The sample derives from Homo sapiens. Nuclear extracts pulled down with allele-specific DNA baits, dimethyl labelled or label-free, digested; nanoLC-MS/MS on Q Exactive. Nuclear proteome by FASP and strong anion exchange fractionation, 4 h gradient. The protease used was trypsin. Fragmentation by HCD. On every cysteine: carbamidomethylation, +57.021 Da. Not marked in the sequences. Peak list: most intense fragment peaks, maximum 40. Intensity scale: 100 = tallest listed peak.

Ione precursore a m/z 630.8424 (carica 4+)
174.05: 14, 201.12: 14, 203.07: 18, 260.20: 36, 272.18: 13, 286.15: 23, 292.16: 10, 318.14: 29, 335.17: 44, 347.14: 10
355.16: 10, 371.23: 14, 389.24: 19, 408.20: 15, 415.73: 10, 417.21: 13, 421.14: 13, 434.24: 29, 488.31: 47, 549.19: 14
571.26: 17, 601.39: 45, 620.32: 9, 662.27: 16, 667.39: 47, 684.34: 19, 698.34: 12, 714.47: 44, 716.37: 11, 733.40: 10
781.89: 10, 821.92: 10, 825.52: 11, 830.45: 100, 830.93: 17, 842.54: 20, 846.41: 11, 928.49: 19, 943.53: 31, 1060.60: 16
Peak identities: 260.20 [y_2+ +LK], 667.39 [y_6+], 830.45 [y_7+ +Y], 415.73 [y_7++], 943.53 [y_8+ +L], 781.89 [y_14++], 335.17 [b_2+ +[+43.0058]-YK], 434.24 [b_3+ +V], 620.32 [b_4+ +W], 733.40 [b_5+ +I], 821.92 [y_15-NH3++], 318.14 [b_2-NH3+], 417.21 [b_3-NH3+], 716.37 [b_5-NH3+], 286.15 [int. VW], 355.16 [int. PGAE], 408.20 [int. GNHV]
Top candidate: [+43.0058]-YKVWIKPGAEQSFLYGNHVLK (good)
Chemical formula: C120H178N30O30 | Monoisotopic mass: 2519.3325 Da | Precursor mass error: +3.2 ppm | Share of listed intensity explained: 50% | Bonds covered: 9 of 20 | Protein's organism: Homo sapiens | Neutral mass: 2519.340 Da | Residues whose order the peaks leave open: Y1-K2, K6-P7, G8-F13, G16-V19, L20-K21